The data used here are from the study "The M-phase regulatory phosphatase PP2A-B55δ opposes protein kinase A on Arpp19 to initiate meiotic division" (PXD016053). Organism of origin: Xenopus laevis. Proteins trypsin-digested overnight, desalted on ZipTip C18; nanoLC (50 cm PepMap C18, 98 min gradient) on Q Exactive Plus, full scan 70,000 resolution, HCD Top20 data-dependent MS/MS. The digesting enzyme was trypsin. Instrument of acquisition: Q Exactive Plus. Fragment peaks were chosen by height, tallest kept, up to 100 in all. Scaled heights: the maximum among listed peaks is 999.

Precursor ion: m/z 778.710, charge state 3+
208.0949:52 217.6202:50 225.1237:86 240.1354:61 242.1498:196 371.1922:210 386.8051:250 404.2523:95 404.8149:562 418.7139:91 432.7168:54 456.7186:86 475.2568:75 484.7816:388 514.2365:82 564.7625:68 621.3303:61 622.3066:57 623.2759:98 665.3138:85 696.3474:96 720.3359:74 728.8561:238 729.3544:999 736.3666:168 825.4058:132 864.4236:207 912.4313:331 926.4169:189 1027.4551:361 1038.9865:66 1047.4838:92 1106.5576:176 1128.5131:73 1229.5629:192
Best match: IQEIHDQLETTNSEYEKEK - 0.99
Molecular formula: C99H156N26O39 | Protein match: 60 kDa heat shock protein, mitochondrial (hspd1.L, A0A1L8EX90) | Species: Xenopus laevis | Precursor neutral mass: 2333.108 Da | Order not fixed by the main ion series: I1-Q2, I4-H5, L8-E9, T10-N12, Y15-E16, K17-K19
Annotation:
404.2523 y3
696.3474 y5
825.4058 y6
912.4313 y7
456.7186 y7^2+
242.1498 b2
371.1922 b3
621.3303 b5
736.3666 b6
864.4236 b7
432.7168 b7^2+
1106.5576 b9
225.1237 b2-NH3